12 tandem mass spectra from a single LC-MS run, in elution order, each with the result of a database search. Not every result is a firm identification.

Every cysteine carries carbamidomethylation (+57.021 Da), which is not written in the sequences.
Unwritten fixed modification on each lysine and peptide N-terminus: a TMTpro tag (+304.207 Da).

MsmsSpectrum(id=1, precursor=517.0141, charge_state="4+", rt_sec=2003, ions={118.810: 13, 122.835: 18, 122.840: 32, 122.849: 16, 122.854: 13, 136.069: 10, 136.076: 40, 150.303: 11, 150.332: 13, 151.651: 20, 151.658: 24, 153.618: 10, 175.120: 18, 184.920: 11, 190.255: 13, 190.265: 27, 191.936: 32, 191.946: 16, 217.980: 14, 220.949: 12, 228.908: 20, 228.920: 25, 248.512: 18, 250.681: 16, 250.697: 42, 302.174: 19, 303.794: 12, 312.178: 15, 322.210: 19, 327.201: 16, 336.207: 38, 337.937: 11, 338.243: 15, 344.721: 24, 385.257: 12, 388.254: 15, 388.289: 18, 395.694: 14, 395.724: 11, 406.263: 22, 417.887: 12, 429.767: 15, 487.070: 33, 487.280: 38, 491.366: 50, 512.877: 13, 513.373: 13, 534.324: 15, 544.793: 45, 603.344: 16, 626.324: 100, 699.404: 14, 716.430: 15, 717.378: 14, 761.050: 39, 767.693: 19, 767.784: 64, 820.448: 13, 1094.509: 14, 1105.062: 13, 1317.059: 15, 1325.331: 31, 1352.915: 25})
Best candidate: TQS(ph)IYDDKNHR (99%)
Annotated peaks:
136.076: imm Y
175.120: y1
312.178: y2
406.263: b1
417.887: y7^3+
429.767: y4^2+
487.280: y5^2+
534.324: b2
544.793: y6^2+
603.344: b3-H3PO4
626.324: y7^2+
716.430: b4-H3PO4
717.378: y9-H3PO4^2+

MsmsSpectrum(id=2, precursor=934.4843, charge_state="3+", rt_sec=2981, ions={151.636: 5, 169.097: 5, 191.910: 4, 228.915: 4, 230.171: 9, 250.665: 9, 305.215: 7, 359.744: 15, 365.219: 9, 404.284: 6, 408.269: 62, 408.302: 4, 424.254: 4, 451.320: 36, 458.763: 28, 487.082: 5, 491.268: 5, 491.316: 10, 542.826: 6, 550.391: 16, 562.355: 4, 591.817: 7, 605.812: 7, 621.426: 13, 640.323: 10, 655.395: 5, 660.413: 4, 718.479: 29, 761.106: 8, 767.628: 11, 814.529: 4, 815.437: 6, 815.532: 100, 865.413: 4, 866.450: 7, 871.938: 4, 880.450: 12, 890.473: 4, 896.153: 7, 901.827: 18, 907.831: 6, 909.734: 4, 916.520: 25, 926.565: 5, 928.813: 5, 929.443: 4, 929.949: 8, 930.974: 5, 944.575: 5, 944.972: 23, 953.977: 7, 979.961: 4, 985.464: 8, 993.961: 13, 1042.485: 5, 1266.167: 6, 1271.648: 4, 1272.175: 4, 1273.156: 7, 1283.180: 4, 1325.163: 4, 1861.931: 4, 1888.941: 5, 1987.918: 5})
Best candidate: VSARES(ph)PVSSSSGNQEPPAVK (99%)
Annotated peaks:
169.097: internal PA
305.215: whole tag
359.744: y4^2+
365.219: internal PPAV
404.284: b1
408.269: y5^2+
424.254: b5^2+
451.320: y1
458.763: b6-H3PO4^2+
491.316: b2
550.391: y2
562.355: b3
605.812: b8^2+
621.426: y3
640.323: b9-H2O^2+
718.479: y4
815.532: y5
865.413: b14^2+
880.450: b15-H3PO4^2+
901.827: precursor-H3PO4^3+
916.520: b6-H3PO4
926.565: y6-H2O
928.813: precursor-NH3^3+
929.443: b15^2+
929.949: b15^2+ M+1
944.575: y6
944.972: b16-H3PO4^2+
993.961: b16^2+
1042.485: b17^2+
1888.941: b16-H3PO4

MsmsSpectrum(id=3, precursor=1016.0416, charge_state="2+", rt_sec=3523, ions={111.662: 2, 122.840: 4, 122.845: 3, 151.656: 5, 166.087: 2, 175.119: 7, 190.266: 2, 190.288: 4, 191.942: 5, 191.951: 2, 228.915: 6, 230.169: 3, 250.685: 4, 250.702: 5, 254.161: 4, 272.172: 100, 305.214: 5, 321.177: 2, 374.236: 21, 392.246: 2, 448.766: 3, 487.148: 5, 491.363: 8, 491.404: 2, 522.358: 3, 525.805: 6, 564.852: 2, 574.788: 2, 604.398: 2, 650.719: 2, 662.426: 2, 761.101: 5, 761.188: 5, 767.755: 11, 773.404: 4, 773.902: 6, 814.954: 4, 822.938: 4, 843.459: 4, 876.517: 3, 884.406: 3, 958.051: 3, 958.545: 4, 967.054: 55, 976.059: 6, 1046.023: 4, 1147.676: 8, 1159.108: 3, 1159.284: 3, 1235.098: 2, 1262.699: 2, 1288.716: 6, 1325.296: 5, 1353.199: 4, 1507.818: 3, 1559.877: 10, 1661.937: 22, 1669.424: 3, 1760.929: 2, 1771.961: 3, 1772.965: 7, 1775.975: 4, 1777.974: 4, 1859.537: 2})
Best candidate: S(ph)PSIDSIQKDPR (95%)
Annotated peaks:
175.119: y1
254.161: y2-H2O
272.172: y2
305.214: whole tag
822.938: b9^2+
884.406: b5
967.054: precursor-H3PO4^2+
1147.676: y7
1262.699: y8
1559.877: y11
1661.937: b10-H3PO4

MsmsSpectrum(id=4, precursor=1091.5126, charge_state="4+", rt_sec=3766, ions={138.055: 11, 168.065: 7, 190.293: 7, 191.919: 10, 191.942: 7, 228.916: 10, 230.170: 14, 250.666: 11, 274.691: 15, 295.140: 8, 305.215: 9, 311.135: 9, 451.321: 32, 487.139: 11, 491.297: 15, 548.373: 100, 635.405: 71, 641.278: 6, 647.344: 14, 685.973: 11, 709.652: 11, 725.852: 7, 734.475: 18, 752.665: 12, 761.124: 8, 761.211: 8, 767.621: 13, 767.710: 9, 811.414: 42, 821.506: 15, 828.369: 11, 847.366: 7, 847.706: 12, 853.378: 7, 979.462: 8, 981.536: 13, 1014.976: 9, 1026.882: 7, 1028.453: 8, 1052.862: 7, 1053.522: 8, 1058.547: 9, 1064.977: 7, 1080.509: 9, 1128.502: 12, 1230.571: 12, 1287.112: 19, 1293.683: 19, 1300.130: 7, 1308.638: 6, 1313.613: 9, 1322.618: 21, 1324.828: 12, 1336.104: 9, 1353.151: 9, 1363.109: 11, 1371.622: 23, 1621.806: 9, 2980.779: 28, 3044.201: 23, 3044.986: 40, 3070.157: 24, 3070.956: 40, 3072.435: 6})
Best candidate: KRS(ph)DCDSEEMEAESGTGLAPGSSPSQCSVSPK (70%); or KRSDCDS(ph)EEMEAESGTGLAPGSSPSQCSVSPK (20%)
Annotated peaks (first sequence):
274.691: y2^2+
305.215: whole tag
451.321: y1
548.373: y2
635.405: y3
647.344: y9^2+
685.973: b11^3+
709.652: b12^3+
725.852: b6^2+
734.475: y4
752.665: b13^3+
811.414: y13^2+
821.506: y5
853.378: b17^3+
979.462: b11-H3PO4^2+
981.536: y6
1028.453: b11^2+
1128.502: b13^2+
1230.571: b17-H3PO4^2+
1287.112: b18-H3PO4^2+
1293.683: y9
1322.618: b19-H3PO4^2+
1336.104: b18^2+
1363.109: b19-NH3^2+
1371.622: b19^2+
1621.806: y13

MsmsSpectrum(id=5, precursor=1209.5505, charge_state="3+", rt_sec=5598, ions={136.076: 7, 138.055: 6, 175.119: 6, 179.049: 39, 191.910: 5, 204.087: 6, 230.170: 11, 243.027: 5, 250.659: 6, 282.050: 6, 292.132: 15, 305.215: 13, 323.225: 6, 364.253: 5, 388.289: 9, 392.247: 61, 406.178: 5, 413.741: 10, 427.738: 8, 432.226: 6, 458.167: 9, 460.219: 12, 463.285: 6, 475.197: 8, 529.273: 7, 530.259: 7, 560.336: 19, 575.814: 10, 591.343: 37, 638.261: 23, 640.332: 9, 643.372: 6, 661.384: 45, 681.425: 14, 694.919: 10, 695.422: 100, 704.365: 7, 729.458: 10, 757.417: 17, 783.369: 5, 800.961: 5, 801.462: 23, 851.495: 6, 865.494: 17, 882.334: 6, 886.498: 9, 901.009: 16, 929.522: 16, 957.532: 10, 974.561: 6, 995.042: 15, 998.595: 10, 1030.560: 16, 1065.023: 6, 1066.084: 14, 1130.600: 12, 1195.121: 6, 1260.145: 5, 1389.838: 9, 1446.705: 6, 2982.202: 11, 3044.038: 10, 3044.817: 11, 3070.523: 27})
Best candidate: SPATPQAKPDGAAGMAAEEEEDEYS(ph)GGLC (95%)
Annotated peaks:
136.076: imm Y
179.049: y1
282.050: internal S(ph)GG
292.132: y2
305.215: whole tag
364.253: a1
392.247: b1
406.178: y4
475.197: y5-H3PO4
560.336: b3
638.261: y6-H3PO4
643.372: b4-H2O
661.384: b4
695.422: b8^2+
729.458: internal PQAK
801.462: b10^2+
865.494: b12^2+
882.334: y8-H3PO4
886.498: b6
901.009: b13^2+
929.522: b14^2+
957.532: b7
995.042: b15^2+
1030.560: b16^2+
1066.084: b17^2+
1130.600: b18^2+
1195.121: b19^2+
1389.838: b8

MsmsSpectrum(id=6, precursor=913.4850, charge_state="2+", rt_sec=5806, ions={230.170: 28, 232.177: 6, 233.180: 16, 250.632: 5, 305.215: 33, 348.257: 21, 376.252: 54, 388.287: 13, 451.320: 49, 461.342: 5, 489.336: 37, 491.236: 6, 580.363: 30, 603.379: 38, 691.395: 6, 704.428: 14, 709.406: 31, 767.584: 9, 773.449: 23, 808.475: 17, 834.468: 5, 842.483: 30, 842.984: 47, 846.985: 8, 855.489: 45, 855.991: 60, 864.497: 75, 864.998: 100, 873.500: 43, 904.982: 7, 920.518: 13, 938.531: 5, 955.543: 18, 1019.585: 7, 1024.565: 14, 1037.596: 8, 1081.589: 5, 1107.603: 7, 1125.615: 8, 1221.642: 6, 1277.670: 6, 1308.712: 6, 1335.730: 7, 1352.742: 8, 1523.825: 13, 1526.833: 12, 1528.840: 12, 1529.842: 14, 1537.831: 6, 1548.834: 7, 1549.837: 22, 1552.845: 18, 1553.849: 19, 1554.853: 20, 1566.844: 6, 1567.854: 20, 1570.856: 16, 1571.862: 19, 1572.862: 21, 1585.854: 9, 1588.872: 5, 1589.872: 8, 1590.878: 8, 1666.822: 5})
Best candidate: ALNTS(ph)FVEEK (99%)
Annotated peaks:
305.215: whole tag
348.257: a1
376.252: b1
451.320: y1
461.342: a2
489.336: b2
580.363: y2
603.379: b3
691.395: y3-H2O
704.428: b4
709.406: y3
773.449: b5-H3PO4
808.475: y4
864.497: precursor-H3PO4^2+
864.998: precursor-H3PO4^2+ M+1
920.518: b6-H3PO4
955.543: y5
1019.585: b7-H3PO4
1024.565: y6-H3PO4
1125.615: y7-H3PO4
1277.670: b9-H3PO4
1352.742: y9-H3PO4

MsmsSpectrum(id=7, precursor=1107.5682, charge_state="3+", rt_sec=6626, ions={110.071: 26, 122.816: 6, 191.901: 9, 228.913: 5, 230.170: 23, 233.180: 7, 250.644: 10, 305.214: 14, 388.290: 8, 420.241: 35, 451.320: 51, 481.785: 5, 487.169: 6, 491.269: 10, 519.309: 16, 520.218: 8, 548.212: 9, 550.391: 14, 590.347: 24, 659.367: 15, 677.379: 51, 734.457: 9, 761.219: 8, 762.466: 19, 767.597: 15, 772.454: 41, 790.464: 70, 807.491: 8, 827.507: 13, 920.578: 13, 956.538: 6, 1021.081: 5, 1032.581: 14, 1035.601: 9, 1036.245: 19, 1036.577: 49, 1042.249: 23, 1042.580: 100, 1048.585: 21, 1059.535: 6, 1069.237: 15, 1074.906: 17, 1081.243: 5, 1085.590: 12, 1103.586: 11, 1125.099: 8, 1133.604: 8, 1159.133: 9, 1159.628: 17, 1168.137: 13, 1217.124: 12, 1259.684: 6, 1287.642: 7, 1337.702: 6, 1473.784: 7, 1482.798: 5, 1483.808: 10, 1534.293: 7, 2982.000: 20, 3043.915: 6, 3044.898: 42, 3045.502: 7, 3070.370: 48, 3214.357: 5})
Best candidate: DVASIPSES(ph)S(ph)TESVKDLQEVK (45%); or DVASIPSESS(ph)T(ph)ESVKDLQEVK (20%); or DVASIPSES(ph)ST(ph)ESVKDLQEVK (15%)
Annotated peaks (first sequence):
305.214: whole tag
420.241: b1
451.320: y1
519.309: b2
550.391: y2
590.347: b3
659.367: b4-H2O
677.379: b4
734.457: y7^2+
762.466: a5
772.454: b5-H2O
790.464: b5
807.491: y4
827.507: y9^2+
920.578: y5
956.538: b7-H2O
1035.601: y6
1074.906: precursor-H3PO4^3+
1085.590: b8-H2O
1103.586: b8
1217.124: y16-H3PO4^2+

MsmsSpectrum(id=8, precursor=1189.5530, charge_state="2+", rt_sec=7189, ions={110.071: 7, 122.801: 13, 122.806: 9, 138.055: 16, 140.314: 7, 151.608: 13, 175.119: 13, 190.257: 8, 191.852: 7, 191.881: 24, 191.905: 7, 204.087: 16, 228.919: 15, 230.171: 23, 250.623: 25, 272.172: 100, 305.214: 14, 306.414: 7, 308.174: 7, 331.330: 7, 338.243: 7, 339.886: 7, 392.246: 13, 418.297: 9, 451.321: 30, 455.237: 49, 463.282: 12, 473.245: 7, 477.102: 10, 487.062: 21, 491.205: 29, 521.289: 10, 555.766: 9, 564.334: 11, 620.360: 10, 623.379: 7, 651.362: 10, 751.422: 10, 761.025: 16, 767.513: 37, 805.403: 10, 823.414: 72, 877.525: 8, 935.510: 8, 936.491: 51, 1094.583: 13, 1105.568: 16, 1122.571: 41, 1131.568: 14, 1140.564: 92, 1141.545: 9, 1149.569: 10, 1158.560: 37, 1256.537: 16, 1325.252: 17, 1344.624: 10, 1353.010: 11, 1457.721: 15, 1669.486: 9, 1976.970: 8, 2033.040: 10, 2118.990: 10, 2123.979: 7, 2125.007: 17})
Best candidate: SATSGDIWPGLSAYDNS(ph)PR (95%)
Annotated peaks:
175.119: y1
272.172: y2
305.214: whole tag
392.246: b1
455.237: y4-H3PO4
463.282: b2
564.334: b3
651.362: b4
805.403: b6-H2O
823.414: b6
936.491: b7
1094.583: a8
1122.571: b8
1140.564: precursor-H3PO4^2+
1158.560: y11-H3PO4
1256.537: y11
1344.624: y12-H3PO4
1457.721: y13-H3PO4

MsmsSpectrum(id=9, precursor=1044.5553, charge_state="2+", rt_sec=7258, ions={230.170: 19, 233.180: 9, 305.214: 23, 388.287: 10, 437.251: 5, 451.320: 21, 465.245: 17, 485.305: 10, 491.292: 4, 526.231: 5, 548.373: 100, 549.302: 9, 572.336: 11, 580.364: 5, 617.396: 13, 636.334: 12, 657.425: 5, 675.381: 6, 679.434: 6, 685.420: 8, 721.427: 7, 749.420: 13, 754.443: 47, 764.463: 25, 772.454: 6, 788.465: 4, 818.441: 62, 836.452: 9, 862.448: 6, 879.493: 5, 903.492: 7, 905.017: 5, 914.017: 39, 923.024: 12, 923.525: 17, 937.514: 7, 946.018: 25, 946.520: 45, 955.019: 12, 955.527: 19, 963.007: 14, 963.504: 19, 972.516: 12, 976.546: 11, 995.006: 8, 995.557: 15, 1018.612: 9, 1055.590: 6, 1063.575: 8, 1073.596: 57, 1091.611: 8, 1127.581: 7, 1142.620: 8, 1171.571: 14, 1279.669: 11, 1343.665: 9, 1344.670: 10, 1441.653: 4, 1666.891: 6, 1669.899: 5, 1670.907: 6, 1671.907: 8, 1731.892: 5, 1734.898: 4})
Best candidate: CPLLDS(ph)PLEVEK (90%)
Annotated peaks:
305.214: whole tag
437.251: a1
451.320: y1
465.245: b1
580.364: y2
675.381: b3
679.434: y3
788.465: b4
903.492: b5
972.516: b6-H3PO4
995.557: precursor-H3PO4^2+
1018.612: y6

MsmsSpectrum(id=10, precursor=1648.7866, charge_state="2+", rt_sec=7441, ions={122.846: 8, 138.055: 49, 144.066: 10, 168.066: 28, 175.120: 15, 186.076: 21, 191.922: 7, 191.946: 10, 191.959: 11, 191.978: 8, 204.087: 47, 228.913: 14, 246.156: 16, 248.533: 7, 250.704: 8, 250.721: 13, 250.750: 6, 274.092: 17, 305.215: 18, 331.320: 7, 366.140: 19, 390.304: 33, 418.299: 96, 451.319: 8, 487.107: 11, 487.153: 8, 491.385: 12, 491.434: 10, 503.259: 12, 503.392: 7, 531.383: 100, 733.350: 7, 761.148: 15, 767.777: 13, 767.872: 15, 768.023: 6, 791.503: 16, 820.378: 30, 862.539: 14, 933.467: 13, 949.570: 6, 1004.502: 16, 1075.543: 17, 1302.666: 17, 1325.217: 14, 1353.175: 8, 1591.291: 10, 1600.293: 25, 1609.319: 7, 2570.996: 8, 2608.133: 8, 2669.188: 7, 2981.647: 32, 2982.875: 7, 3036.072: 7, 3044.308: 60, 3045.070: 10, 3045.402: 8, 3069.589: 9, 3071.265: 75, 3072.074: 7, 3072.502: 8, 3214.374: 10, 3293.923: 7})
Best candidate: ILPYAST(ph)SSEGSNSTDNIAALSTEQEAR (25%); or ILPYASTS(ph)SEGSNSTDNIAALSTEQEAR (25%); or ILPYASTSS(ph)EGSNSTDNIAALSTEQEAR (20%); or ILPYASTSSEGS(ph)NSTDNIAALSTEQEAR (15%)
Annotated peaks (first sequence):
175.120: y1
246.156: y2
305.215: whole tag
390.304: a1
418.299: b1
503.259: y4
503.392: a2
531.383: b2
733.350: y6
791.503: b4
820.378: y7
862.539: b5
933.467: y8
949.570: b6
1004.502: y9
1075.543: y10
1302.666: y12

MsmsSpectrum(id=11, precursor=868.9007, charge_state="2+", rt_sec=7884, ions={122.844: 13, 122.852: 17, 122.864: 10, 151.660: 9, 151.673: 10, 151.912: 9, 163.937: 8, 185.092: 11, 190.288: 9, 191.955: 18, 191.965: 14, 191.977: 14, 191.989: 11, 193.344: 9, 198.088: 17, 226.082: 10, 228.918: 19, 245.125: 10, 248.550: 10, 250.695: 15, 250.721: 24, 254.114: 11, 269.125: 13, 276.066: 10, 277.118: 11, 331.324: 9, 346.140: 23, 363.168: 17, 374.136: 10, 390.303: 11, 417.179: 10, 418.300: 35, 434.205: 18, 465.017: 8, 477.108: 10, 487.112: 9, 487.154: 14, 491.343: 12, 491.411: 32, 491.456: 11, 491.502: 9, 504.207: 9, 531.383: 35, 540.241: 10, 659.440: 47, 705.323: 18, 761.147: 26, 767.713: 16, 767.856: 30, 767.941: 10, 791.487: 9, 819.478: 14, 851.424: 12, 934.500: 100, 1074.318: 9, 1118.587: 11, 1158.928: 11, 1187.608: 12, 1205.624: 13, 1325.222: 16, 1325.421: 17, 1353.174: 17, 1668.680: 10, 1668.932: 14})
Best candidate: LLQCDPSSAS(ph)QF (98%)
Annotated peaks:
277.118: y2-NH3
363.168: y3-H3PO4
390.303: a1
418.300: b1
434.205: y4-H3PO4
531.383: b2
659.440: b3
705.323: y7-H3PO4
819.478: b4
934.500: b5
1118.587: b7
1187.608: b8-H2O
1205.624: b8

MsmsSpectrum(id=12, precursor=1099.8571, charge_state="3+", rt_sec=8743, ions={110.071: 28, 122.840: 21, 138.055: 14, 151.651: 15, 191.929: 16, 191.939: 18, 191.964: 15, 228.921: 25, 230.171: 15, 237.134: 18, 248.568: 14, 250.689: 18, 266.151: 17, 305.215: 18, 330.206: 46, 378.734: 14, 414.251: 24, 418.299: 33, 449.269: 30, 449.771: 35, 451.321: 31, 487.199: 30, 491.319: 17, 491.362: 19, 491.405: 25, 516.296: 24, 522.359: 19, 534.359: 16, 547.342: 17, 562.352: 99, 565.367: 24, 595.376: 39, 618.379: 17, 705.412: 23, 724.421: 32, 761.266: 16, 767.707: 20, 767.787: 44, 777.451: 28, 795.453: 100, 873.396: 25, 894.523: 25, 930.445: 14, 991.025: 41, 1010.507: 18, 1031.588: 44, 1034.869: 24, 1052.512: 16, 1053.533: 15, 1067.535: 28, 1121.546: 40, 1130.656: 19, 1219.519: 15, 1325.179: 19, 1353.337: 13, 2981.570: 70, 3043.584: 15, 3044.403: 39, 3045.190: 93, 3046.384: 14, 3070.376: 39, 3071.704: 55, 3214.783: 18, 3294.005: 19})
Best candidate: LEASYS(ph)DS(ph)PPGEEDLLVHVAEGSK (85%); or LEASY(ph)SDS(ph)PPGEEDLLVHVAEGSK (10%)
Annotated peaks (first sequence):
110.071: imm H
305.215: whole tag
418.299: b1
451.321: y1
516.296: y7^2+
547.342: b2
595.376: y3
618.379: b3
705.412: b4
724.421: y4
777.451: y5-H2O
795.453: y5
894.523: y6
991.025: y16^2+
1031.588: y7
1130.656: y8
1219.519: b8-H3PO4

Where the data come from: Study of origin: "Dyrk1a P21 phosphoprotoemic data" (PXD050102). Organism of origin: Mus musculus. Experimental condition: material: whole brain; time: postnatal day 21; extract: phosphopeptide immunoaffinity enrichment. Digested with trypsin. Instrument: Orbitrap Fusion, HCD.